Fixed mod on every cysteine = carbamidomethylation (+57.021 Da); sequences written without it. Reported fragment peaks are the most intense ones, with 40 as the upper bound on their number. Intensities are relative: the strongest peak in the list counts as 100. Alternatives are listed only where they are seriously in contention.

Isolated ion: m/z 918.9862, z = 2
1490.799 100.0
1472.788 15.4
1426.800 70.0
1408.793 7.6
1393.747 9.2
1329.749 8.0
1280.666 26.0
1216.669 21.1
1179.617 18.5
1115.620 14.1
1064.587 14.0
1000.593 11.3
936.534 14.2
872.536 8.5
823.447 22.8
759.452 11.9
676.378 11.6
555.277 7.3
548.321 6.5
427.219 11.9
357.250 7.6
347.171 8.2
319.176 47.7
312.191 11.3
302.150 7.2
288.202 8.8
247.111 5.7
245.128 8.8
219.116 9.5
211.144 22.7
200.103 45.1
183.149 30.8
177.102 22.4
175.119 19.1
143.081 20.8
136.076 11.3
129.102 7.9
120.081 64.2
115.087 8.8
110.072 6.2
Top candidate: AAGFPLTDQLFQM(+15.99)IIR - near certain
Chemical formula: C84H133N21O23S
Calculated mass: 1835.9604 Da
Mass error: -1.4 ppm
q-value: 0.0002
Residues the ladder does not order: M13-I14
Assignments:
m/z 115.087: a2
m/z 120.081: Imm-F
m/z 143.081: b2
m/z 175.119: y1
m/z 183.149: internal PL-CO
m/z 200.103: b3
m/z 211.144: internal PL
m/z 245.128: internal FP
m/z 288.202: y2
m/z 302.150: internal GFP
m/z 312.191: internal PLT
m/z 319.176: a4
m/z 347.171: b4
m/z 427.219: internal PLTD
m/z 548.321: y4
m/z 555.277: internal PLTDQ
m/z 676.378: y5
m/z 759.452: y6-CH4SO
m/z 823.447: y6
m/z 872.536: y7-CH4SO
m/z 936.534: y7
m/z 1000.593: y8-CH4SO
m/z 1064.587: y8
m/z 1115.620: y9-CH4SO
m/z 1179.617: y9
m/z 1216.669: y10-CH4SO
m/z 1280.666: y10
m/z 1329.749: y11-CH4SO
m/z 1393.747: y11
m/z 1426.800: y12-CH4SO
m/z 1472.788: y12-H2O
m/z 1490.799: y12

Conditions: Derived from Danio rerio. Experimental condition: material: larval heads. The proteins were cleaved with trypsin. The mass spectrometer was Q Exactive. Where isotope peaks gave a fragment's charge, it was converted to its singly charged m/z.